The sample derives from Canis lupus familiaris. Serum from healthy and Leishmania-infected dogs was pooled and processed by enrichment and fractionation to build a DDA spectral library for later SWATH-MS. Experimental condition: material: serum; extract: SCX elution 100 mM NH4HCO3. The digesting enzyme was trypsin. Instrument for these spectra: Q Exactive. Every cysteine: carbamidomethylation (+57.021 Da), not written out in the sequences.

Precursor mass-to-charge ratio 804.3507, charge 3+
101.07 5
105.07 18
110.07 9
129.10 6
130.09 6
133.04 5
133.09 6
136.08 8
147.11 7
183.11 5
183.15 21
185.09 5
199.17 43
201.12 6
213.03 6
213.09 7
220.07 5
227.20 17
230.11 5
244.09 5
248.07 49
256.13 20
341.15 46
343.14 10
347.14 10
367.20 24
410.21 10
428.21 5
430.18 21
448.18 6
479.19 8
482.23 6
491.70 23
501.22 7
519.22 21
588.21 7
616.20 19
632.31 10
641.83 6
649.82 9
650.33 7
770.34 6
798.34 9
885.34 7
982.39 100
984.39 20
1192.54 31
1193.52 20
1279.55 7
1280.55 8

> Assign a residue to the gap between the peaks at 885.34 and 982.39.
Difference 97.05, in line with proline (P) (residue mass 97.05).

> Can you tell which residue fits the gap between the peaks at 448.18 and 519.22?
The spacing comes out at 71.04. That corresponds to alanine (A), residue mass 71.04.

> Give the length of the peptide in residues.
A total of 21 residues.

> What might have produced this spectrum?
SCVTAIPDQCSPLPCNEDGYK
Assignment confidence: near certain, 99%

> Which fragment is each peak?
m/z 101.07: Imm-Q
m/z 129.10: y1-H2O
m/z 130.09: y1-NH3
m/z 133.04: Imm-C(cam)
m/z 136.08: Imm-Y
m/z 147.11: y1
m/z 183.11: int. VT-H2O
m/z 185.09: int. SP
m/z 201.12: int. VT
m/z 213.09: int. PD
m/z 220.07: a2
m/z 244.09: int. DQ
m/z 248.07: b2
m/z 341.15: int. PDQ
m/z 347.14: b3
m/z 367.20: y3
m/z 430.18: b4-H2O
m/z 448.18: b4
m/z 482.23: y4
m/z 491.70: y8++
m/z 501.22: b5-H2O
m/z 519.22: b5
m/z 588.21: int. PDQCS
m/z 616.20: int. PCNED
m/z 632.31: b6
m/z 798.34: parent-H2O+++
m/z 885.34: y7
m/z 982.39: y8
m/z 1192.54: y10
m/z 1279.55: y11
m/z 1280.55: y11 13C

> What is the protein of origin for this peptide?
Vitamin K-dependent protein S (PROS1, A0A8C0NRH8), residues 112 to 132; number of other genes with the same peptide: 1.